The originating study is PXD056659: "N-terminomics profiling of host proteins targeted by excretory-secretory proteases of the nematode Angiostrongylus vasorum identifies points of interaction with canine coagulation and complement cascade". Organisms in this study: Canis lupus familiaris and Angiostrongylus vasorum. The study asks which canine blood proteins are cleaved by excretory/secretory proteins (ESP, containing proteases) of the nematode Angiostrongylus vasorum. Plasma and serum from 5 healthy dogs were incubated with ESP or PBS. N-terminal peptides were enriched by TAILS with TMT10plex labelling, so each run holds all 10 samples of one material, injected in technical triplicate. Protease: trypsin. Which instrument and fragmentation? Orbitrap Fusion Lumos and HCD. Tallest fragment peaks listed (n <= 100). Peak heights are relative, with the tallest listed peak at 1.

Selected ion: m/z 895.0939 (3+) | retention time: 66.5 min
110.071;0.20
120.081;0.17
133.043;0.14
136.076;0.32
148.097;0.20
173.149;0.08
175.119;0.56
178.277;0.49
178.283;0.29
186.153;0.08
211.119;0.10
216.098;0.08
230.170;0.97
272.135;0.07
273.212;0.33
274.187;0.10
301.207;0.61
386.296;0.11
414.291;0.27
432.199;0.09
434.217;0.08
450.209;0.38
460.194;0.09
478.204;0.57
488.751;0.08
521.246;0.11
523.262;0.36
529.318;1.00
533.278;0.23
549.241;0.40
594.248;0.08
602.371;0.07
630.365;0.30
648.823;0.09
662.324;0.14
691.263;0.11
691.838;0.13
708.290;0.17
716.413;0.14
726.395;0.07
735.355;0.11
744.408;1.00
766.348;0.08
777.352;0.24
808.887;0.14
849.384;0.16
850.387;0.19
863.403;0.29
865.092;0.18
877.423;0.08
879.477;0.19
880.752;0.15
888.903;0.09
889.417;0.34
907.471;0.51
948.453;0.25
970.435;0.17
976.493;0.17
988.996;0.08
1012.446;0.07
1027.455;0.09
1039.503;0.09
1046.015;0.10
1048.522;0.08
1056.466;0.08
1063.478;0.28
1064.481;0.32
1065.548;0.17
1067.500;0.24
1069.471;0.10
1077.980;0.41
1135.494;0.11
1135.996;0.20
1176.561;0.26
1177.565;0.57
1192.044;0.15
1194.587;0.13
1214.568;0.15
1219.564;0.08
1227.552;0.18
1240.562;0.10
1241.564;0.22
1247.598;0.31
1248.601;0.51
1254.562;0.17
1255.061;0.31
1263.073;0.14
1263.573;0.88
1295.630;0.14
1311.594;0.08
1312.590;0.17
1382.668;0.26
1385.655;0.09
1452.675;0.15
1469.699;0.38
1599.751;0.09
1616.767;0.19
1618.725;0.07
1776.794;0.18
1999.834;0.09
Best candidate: (tmt)-ALDTNYC(cam)FSSTEK(tmt)NC(cam)C(cam)VR
Estimated confidence: 99%
Molecular formula: C106[13C]8H181N29[15N]2O37S3
Error: -0.3 ppm
Neutral mass: 2682.260 Da
Order not fixed by the main ion series: none
Labelled peaks: {"120.081": "imm(F)", "133.043": "imm(C(cam))", "136.076": "imm(Y)", "175.119": "y1", "216.098": "int TN", "230.170": "cleaved tag", "273.212": "a1", "274.187": "y2", "301.207": "b1", "386.296": "a2", "414.291": "b2", "434.217": "y3", "529.318": "b3", "533.278": "y6 2+", "594.248": "y4", "602.371": "a4", "630.365": "b4", "691.263": "y5-NH3", "691.838": "y9 2+", "708.290": "y5", "716.413": "a5", "726.395": "b5-H2O", "735.355": "y10 2+", "744.408": "b5", "808.887": "y11 2+", "879.477": "a6", "888.903": "y12 2+", "889.417": "precursor-NH3 3+", "907.471": "b6", "970.435": "y13 2+", "1027.455": "y14 2+", "1039.503": "a7", "1048.522": "y6-NH3", "1065.548": "y6", "1067.500": "b7", "1069.471": "y15-NH3 2+", "1077.980": "y15 2+", "1135.494": "y16 2+", "1135.996": "y16 2+ iso1", "1177.565": "y7-NH3", "1192.044": "y17 2+", "1194.587": "y7", "1214.568": "b8", "1295.630": "y8", "1382.668": "y9", "1452.675": "y10-NH3", "1469.699": "y10", "1599.751": "y11-NH3", "1616.767": "y11", "1618.725": "b12", "1776.794": "y12"}